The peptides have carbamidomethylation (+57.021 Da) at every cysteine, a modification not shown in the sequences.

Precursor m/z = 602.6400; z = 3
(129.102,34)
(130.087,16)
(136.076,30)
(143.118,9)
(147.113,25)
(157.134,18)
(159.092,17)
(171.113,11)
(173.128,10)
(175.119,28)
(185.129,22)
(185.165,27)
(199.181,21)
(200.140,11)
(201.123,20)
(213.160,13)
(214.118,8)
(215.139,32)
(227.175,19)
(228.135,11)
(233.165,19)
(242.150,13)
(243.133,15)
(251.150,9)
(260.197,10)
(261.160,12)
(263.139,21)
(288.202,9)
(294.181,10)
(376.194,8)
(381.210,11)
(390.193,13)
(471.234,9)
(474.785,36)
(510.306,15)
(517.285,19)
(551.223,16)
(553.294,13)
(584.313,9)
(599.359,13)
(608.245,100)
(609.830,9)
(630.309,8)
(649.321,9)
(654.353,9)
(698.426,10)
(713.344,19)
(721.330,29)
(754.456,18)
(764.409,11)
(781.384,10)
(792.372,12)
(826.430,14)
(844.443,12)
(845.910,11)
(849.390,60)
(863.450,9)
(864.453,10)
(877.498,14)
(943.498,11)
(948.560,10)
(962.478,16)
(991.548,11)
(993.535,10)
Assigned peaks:
  175.119 y1 +R
  551.223 y4 +CTD
  608.245 y5 +G
  721.330 y6 +L
  792.372 y7 +A
  849.390 y8 +G
  962.478 y9 +L
  201.123 b2 +LS
  630.309 b6
  844.443 b8 +TI
  713.344 b7-H2O
  826.430 b8-H2O
  173.128 a2
  242.150 int(LGA)
ID: LSTEQATILGALGCTDR (0.99)
PTMs: only the fixed ones; Chemical formula: C74H128N22O28S; Mass error: -0.4 ppm; Explained intensity: 33%; Backbone bonds with an ion: 9 of 16; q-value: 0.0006; Protein: Aminopeptidase (PSYICH_LOCUS12118, A0A9P0D8E9); Residues the ladder does not order: L1-S2, T3-A6, T7-I8, C14-D16

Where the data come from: The sample was obtained from Psylliodes chrysocephalus. Conditions of this sample: material: whole body, adult females (pool of 4). The digest was prepared with trypsin. Acquired on Q Exactive with HCD.